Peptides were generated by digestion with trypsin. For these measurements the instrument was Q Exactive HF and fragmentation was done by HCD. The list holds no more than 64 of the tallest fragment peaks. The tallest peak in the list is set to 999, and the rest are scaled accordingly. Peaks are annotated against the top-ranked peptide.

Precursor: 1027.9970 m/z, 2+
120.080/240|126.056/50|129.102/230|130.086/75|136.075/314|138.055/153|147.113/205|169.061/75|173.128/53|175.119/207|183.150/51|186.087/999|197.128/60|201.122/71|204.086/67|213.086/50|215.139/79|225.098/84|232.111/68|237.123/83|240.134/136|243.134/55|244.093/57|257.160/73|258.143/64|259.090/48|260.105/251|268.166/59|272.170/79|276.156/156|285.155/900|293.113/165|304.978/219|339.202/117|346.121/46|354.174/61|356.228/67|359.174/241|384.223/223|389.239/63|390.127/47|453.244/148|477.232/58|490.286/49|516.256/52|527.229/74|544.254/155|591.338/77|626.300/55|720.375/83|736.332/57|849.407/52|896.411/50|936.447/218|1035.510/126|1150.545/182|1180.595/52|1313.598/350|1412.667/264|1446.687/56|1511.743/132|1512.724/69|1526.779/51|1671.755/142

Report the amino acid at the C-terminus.
Lysine, K.

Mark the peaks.
  147.113 y1 +K
  276.156 y2 +E
  389.239 y3 +I
  490.286 y4 +T
  591.338 y5 +T
  720.375 y6 +E
  849.407 y7 +E
  936.447 y8 +S
  1035.510 y9 +V
  1150.545 y10 +D
  1313.598 y11 +Y
  1412.667 y12 +V
  1511.743 y13 +V
  1671.755 y14 +C(+57.02)
  186.087 b2 +AN
  285.155 b3 +V
  384.223 b4 +V
  544.254 b5 +C(+57.02)
  129.102 y1-18
  130.086 y1-17
  258.143 y2-18
  169.061 b2-17
  527.229 b5-17
  626.300 b6-17
  257.160 a3
  356.228 a4
  516.256 a5
  197.128 internal-TI-18
  215.139 internal-TI
  232.111 internal-VC(+57.02)-28
  243.134 internal-IE
  259.090 internal-EE
  260.105 internal-VC(+57.02)
  346.121 internal-SEE
  359.174 internal-VVC(+57.02)
  477.232 internal-VVYD
  136.075 imm Y

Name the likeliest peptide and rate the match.
ANVVC(+57.02)VVYDVSEETTIEK (0.99)

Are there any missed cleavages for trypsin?
Count: 0.

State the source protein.
Mitochondrial Rho GTPase 2 (Rhot2, Q8JZN7), residues 75 to 92.

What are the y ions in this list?
y1, y2, y3, y4, y5, y6, y7, y8, y9, y10, y11, y12, y13 and y14.

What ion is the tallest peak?
The annotation at m/z 186.087 is b2, which stands for the first 2 residues (AN), charge 1+.